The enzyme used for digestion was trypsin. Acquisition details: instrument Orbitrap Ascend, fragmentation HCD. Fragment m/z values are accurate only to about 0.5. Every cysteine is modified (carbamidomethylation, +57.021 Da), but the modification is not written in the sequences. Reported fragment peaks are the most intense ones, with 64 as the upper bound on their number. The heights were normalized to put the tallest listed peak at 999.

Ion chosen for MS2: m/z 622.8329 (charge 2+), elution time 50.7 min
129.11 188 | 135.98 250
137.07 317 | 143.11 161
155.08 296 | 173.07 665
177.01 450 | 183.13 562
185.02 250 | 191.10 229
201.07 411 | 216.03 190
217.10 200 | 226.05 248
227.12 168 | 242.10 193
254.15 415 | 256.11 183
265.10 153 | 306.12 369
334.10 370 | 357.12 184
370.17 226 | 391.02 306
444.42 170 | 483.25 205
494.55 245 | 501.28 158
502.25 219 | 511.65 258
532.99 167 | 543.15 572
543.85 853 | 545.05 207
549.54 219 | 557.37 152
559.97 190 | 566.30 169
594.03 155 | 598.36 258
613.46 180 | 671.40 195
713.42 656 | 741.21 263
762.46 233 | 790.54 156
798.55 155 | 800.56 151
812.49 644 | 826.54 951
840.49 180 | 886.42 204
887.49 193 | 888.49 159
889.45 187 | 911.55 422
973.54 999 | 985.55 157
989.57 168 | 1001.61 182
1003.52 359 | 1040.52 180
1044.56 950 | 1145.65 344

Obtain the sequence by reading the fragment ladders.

For precursor m/z 622.8329 and charge 2+: neutral mass 1243.651 Da.

y ladder as read from the C-terminus, with water plus a proton (19.018) as the base:
y 155.08: +136.06 = unidentified residues
y 370.17: +215.09 = maybe K/Q + S, or N + T; order not shown
y 483.25: +113.08 = L/I
y 598.36: +115.11 = D
y 713.42: +115.06 = D
y 826.54: +113.12 = L/I
y 973.54: +147.00 = F
y 1044.56: +71.02 = A
y 1145.65: +101.09 = T
Final y -> MH+: 99.01 = V

b ladder (N-terminus first), start = proton (1.007):
b2 201.07: +200.06 = maybe A + E, or L/I + S, or T + V; order not shown
b 762.46: +561.39 = unidentified residues

From these steps alone: VTAFLDDL{215.09}{136.06}. L = Leu or Ile.

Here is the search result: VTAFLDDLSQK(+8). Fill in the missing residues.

Gap 215.09 -> SQ (215.091)
Gap 136.06 -> K(+8) (136.109)
The whole peptide comes to 1243.654 Da, against 1243.651 measured.

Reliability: 99%
Fragment matches: y1-H2O 137.07; y1 155.08; a2 173.07; b2-H2O 183.13; b2 201.07; b3-H2O 254.15; y6++ 357.12; y3 370.17; y4 483.25; y5 598.36; y6 713.42; b7 762.46; y7 826.54; y8 973.54; y9 1044.56; y10 1145.65